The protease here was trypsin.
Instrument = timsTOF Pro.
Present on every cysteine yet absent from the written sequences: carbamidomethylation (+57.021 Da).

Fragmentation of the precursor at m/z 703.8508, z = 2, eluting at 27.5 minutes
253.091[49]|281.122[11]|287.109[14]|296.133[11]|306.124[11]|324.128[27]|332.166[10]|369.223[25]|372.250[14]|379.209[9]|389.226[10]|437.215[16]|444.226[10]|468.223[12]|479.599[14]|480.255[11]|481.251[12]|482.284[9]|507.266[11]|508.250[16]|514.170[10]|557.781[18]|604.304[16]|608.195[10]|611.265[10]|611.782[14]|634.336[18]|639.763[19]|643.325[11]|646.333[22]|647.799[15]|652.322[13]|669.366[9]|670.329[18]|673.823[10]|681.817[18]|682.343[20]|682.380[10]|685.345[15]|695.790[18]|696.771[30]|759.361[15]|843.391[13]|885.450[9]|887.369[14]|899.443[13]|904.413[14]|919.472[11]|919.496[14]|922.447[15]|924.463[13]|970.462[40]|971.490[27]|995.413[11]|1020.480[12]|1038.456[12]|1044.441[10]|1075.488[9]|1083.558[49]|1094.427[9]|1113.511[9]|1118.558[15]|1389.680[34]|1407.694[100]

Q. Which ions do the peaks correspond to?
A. 369.22 is y3+ +PPR | 899.44 is y8+ | 970.46 is y9+ +A | 1083.56 is y10+ +L | 646.33 is y12++ +HA | 253.09 is b2+ +DH | 324.13 is b3+ +A | 437.22 is b4+ +L | 508.25 is b5+ +A | 1038.46 is b10+ | 480.26 is y4-H2O+ | 306.12 is b3-H2O+ | 296.13 is a3+

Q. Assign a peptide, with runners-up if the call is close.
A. DHALAACGLEPPR 0.99

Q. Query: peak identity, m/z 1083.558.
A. m/z 1083.558, ion y10+, the last 10 residues (LAACGLEPPR), charge 1+.

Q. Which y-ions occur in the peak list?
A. y3, y8, y9, y10 and y12.

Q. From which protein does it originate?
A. LysR-family transcriptional regulator (CCNA_03811, A0A0H3CCL0), residues 205 to 217.